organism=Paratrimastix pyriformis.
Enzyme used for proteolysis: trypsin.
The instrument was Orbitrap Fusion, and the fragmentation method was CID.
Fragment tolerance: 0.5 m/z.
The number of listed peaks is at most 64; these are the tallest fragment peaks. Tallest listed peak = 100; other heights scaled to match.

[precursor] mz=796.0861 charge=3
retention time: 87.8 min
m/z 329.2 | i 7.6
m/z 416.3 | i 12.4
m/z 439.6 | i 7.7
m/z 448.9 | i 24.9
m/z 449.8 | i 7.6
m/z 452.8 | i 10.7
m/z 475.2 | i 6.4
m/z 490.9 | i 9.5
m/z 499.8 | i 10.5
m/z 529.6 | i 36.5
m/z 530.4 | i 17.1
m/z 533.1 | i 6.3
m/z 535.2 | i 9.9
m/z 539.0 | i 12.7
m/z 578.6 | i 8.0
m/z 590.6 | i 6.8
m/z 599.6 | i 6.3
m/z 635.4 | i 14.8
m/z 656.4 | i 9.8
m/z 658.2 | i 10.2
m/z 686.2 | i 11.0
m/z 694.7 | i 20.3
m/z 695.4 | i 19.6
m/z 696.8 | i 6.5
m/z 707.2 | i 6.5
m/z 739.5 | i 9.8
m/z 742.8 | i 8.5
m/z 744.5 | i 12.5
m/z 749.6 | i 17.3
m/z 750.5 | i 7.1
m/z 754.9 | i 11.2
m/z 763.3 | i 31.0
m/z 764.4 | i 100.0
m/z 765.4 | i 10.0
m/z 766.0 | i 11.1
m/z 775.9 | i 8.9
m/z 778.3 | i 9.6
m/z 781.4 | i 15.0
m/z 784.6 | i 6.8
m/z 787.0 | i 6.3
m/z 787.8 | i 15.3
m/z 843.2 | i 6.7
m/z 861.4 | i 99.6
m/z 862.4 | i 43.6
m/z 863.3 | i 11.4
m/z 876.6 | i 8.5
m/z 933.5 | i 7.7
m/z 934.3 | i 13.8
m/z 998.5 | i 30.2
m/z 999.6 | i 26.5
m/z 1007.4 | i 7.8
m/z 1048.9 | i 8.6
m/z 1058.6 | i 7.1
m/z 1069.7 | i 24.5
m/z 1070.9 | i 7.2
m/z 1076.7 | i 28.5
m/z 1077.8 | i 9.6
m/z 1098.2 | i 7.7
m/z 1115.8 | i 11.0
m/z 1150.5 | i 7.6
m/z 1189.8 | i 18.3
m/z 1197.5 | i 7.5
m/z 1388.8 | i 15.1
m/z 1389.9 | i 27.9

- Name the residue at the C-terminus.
  Residue: arginine (R).

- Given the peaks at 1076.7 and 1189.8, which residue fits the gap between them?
  Difference 113.1, in line with leucine or isoleucine (L/I) (residue mass 113.1).

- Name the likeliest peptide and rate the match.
  (tmt)-SVITNC(cam)TALQAHPEVYTPR
Reliability: 99%
Alternative assignments: n/a

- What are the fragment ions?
  416.3 b2+, 499.8 y8++, 529.6 b3+, 530.4 b3+ isotope, 535.2 y9++, 590.6 y10-H2O++, 599.6 y10++, 635.4 y5+, 686.2 b11-H2O++, 744.5 b5+, 763.3 b12++, 764.4 y6+, 765.4 y6+ isotope, 861.4 y7+, 862.4 y7+ isotope, 876.6 b14++ or a6+, 998.5 y8+, 1069.7 y9+, 1070.9 y9+ isotope, 1076.7 b8+, 1077.8 b8+ isotope, 1189.8 b9+, 1197.5 y10+, 1388.8 b11+

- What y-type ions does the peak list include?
  y5, y6, y7, y8, y9 and y10.

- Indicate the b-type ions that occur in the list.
  b2, b3, b5, b8, b9, b11 and b12.

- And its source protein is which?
  DnaJ subfamily C member 7 (PAPYR_2266, A0ABQ8UT24), residues 1550 to 1568.